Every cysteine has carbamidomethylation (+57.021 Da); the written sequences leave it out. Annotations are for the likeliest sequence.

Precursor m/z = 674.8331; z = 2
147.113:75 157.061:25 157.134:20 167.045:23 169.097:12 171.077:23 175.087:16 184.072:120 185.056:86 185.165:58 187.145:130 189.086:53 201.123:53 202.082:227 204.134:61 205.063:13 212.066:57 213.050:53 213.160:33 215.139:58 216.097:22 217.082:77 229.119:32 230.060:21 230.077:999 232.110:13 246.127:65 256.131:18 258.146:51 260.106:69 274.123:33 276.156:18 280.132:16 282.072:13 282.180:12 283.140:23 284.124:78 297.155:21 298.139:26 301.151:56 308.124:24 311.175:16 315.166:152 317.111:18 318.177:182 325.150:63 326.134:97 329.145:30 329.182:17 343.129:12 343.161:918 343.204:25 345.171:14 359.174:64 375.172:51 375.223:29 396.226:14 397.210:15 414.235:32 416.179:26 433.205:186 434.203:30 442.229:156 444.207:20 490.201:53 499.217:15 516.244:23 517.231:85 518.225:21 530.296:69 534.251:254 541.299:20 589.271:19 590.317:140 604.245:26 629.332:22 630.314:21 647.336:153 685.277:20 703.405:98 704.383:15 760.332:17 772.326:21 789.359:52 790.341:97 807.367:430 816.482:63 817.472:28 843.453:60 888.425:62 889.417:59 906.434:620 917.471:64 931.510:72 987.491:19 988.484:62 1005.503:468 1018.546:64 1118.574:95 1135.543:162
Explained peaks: 147.113 [y1 +K], 204.134 [y2 +G], 318.177 [y3 +N], 433.205 [y4 +D], 534.251 [y5 +T], 647.336 [y6 +L], 807.367 [y7 +C], 906.434 [y8 +V], 1005.503 [y9 +V], 230.077 [b2 +ND], 343.161 [b3 +I], 442.229 [b4 +V], 541.299 [b5 +V], 301.151 [y3-NH3], 416.179 [y4-NH3], 516.244 [y5-H2O], 630.314 [y6-NH3], 789.359 [y7-H2O], 790.341 [y7-NH3], 888.425 [y8-H2O], 889.417 [y8-NH3], 987.491 [y9-H2O], 988.484 [y9-NH3], 212.066 [b2-H2O], 213.050 [b2-NH3], 325.150 [b3-H2O], 326.134 [b3-NH3], 202.082 [a2], 315.166 [a3], 414.235 [a4], 185.165 [internal IV-CO], 187.145 [internal LT-CO], 189.086 [internal TD-CO], 201.123 [internal DI-CO], 213.160 [internal IV], 215.139 [internal LT], 217.082 [internal TD], 229.119 [internal DI], 232.110 [internal VC-CO], 246.127 [internal CL-CO], 260.106 [internal VC], 274.123 [internal CL], 359.174 [internal VVC], 375.172 [internal CLT], 444.207 [internal LTDN]
Candidate: NDIVVCLTDNGK picked at isotope +1 [90%]
Modified residues: only the fixed ones
Chemical formula: C55H94N16O21S
Calculated mass: 1346.6500 Da
Bonds covered: 10 of 11
Measured neutral mass: 1347.652 Da (M+1 peak)

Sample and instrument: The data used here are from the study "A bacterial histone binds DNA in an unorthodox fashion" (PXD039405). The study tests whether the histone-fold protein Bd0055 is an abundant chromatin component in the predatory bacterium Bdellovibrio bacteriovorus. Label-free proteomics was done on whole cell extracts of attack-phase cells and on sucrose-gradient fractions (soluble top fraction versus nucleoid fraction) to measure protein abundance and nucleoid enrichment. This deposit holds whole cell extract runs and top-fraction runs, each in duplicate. The proteins were cleaved with trypsin. Method used for fragmentation: HCD.